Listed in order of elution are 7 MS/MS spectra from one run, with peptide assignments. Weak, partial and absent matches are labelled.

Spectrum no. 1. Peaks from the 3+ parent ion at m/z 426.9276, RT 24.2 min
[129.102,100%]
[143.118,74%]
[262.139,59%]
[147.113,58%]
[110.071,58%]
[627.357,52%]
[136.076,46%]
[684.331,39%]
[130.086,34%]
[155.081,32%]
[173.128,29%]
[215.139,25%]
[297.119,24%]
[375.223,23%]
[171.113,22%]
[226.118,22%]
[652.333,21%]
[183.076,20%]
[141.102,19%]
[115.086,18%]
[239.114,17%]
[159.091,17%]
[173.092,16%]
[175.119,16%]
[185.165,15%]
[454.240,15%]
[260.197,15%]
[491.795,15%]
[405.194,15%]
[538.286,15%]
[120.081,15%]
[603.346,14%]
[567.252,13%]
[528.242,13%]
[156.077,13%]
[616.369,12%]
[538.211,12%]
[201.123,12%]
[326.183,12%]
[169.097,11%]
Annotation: 147.113 -> y1 | 491.795 -> y8^2 | 129.102 -> y1-H2O | 130.086 -> y1-NH3 | 110.071 -> imm(H) | 120.081 -> imm(F)
Top hit: KPAPNHVIFKK (0.55)
Neutral mass: 1277.761 Da

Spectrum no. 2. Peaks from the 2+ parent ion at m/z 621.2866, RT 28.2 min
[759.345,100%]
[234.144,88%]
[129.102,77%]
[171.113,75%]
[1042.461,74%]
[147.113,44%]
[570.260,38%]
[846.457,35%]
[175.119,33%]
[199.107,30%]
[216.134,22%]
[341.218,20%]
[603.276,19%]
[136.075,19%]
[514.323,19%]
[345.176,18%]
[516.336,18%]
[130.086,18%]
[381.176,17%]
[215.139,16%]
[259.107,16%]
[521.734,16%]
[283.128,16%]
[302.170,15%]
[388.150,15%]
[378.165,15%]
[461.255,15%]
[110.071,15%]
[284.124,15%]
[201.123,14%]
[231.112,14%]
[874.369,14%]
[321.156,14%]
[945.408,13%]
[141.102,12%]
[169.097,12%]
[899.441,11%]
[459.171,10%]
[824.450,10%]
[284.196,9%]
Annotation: 175.119 -> y1 | 759.345 -> y6 | 874.369 -> y7 | 945.408 -> y8 | 1042.461 -> y9 | 521.734 -> y9^2 | 570.260 -> y10^2 | 199.107 -> b2 | 171.113 -> a2 | 284.124 -> int(PAD) | 381.176 -> int(PPAD)
Top hit: TPPADPTC(cam)PER with an M+1 precursor (0.99)
Theoretical neutral mass: 1239.5554 Da; Neutral mass: 1240.559 Da (M+1 peak)

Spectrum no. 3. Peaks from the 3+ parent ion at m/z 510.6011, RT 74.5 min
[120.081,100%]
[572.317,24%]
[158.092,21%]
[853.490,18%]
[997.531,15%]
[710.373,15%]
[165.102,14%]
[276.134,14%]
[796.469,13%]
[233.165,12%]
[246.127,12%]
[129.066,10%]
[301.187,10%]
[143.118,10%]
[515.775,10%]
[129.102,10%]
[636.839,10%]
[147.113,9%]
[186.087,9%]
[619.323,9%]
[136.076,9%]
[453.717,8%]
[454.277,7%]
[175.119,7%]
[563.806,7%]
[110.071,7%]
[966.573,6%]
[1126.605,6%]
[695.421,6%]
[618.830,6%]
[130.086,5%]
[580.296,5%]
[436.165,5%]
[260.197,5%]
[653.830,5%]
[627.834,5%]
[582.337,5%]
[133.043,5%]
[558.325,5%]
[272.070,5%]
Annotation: 147.113 -> y1 | 260.197 -> y2 | 454.277 -> y3 | 582.337 -> y4 | 695.421 -> y5 | 796.469 -> y6 | 853.490 -> y7 | 966.573 -> y8 | 1126.605 -> y9 | 563.806 -> y9^2 | 627.834 -> y10^2 | 129.066 -> b2 | 276.134 -> b3 | 129.102 -> y1-H2O | 130.086 -> y1-NH3 | 618.830 -> y10-H2O^2 | 619.323 -> y10-NH3^2 | 436.165 -> int(FQC(cam)) | 110.071 -> imm(H) | 120.081 -> imm(F) | 133.043 -> imm(C(cam))
Top hit: GAFQC(cam)LGTIQH(cam)LK (0.90)
Theoretical neutral mass: 1528.7820 Da; Mass error: -0.4 ppm; Neutral mass: 1528.781 Da

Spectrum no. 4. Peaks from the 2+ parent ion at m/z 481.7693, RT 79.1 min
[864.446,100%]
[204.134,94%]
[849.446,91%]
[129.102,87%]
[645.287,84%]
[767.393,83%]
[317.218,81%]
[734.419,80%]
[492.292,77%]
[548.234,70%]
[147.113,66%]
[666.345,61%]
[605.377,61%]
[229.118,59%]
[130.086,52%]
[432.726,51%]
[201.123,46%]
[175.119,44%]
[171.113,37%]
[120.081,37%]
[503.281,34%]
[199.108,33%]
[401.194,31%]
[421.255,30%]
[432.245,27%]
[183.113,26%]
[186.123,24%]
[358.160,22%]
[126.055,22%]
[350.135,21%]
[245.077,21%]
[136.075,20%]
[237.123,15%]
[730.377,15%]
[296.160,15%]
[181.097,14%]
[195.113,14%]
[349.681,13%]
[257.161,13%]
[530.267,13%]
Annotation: 175.119 -> y1 | 421.255 -> y3 | 492.292 -> y4 | 605.377 -> y5 | 734.419 -> y6 | 849.446 -> y7 | 229.118 -> b2 | 358.160 -> b3 | 257.161 -> y2-NH3 | 201.123 -> a2 | 120.081 -> imm(F)
Top hit: LDELAFVR (0.99)
Theoretical neutral mass: 961.5233 Da; Mass error: +0.8 ppm; Neutral mass: 961.524 Da

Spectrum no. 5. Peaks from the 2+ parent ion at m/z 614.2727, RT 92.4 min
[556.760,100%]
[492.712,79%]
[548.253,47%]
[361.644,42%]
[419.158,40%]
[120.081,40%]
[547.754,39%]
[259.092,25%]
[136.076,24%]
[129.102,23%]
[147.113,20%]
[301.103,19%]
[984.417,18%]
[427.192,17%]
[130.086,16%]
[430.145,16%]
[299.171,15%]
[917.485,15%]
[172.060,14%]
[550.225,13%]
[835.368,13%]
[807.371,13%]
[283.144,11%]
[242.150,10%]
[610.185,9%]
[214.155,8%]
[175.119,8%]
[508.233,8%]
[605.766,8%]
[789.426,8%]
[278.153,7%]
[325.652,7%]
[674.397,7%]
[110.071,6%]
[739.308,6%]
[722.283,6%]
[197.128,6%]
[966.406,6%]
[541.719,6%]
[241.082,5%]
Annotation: 147.113 -> y1 | 278.153 -> y2 | 508.233 -> y8^2 | 556.760 -> y9^2 | 129.102 -> y1-H2O | 130.086 -> y1-NH3 | 547.754 -> y9-H2O^2 | 548.253 -> y9-NH3^2 | 605.766 -> parent-NH3^2 | 722.283 -> int(PFLNPD(ca)) | 120.081 -> imm(F)
Top hit: DPFLNPDLMK and a calcium ion in place of two protons (+37.947 Da), position not fixed by the fragments (0.40)
Neutral mass: 1226.531 Da

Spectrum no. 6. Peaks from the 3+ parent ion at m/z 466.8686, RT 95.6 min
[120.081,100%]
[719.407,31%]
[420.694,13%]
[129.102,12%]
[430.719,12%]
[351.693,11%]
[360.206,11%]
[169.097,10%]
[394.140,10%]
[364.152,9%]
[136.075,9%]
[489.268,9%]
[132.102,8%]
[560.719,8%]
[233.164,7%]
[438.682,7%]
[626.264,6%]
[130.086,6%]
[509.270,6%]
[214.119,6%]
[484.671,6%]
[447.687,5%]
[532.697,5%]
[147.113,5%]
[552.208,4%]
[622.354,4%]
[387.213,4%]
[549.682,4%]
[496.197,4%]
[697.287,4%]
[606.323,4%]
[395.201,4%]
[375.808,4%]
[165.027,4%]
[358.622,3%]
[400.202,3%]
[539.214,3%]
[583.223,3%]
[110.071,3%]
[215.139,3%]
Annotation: 147.113 -> y1 | 447.687 -> y7^2 | 626.264 -> y10^2 | 129.102 -> y1-H2O | 130.086 -> y1-NH3 | 438.682 -> y7-H2O^2 | 496.197 -> y8-H2O^2 | 560.719 -> y9-H2O^2 | 233.164 -> a2 | 120.081 -> imm(F) | 136.075 -> imm(Y)
Top hit: FLEDYFDGNLK, carrying a calcium ion in place of two protons (+37.947 Da) at an undetermined site (0.30)
Neutral mass: 1397.584 Da

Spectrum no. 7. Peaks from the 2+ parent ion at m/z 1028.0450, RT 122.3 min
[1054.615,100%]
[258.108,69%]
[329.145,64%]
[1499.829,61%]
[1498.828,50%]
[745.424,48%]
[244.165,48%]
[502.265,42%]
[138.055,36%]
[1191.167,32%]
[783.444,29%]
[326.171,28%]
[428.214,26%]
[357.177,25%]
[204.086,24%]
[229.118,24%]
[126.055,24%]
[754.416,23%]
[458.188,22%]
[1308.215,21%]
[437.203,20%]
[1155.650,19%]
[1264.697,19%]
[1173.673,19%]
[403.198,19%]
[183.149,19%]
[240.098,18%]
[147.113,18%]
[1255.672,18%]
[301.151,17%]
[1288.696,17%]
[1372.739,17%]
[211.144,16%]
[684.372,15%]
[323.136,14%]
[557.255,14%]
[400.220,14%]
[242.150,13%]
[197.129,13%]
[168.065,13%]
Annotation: 147.113 -> y1 | 244.165 -> y2 | 745.424 -> y7 | 1173.673 -> y11 | 1288.696 -> y12 | 1498.828 -> y14 | 258.108 -> b3 | 329.145 -> b4 | 428.214 -> b5 | 557.255 -> b6 | 240.098 -> b3-H2O | 301.151 -> a4 | 400.220 -> a5 | 242.150 -> int(AAV) | 326.171 -> int(VEP) | 357.177 -> int(DAAV) | 403.198 -> int(APAY) | 502.265 -> int(PAYAV) | 1499.829 -> y14 isotope
Top hit: ADAAVEPIDFPLAPAYAVPK (0.90)
Theoretical neutral mass: 2054.0724 Da; Mass error: +1.5 ppm; Neutral mass: 2054.075 Da

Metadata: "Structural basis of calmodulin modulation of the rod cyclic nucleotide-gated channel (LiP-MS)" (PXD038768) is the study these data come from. Species of origin: Bos taurus. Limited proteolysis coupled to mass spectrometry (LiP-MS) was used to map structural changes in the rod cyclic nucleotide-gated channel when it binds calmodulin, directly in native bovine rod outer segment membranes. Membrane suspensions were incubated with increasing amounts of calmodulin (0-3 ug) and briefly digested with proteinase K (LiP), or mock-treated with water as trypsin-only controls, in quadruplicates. The proteins had been digested by trypsin. These are HCD spectra acquired on Orbitrap Exploris 480.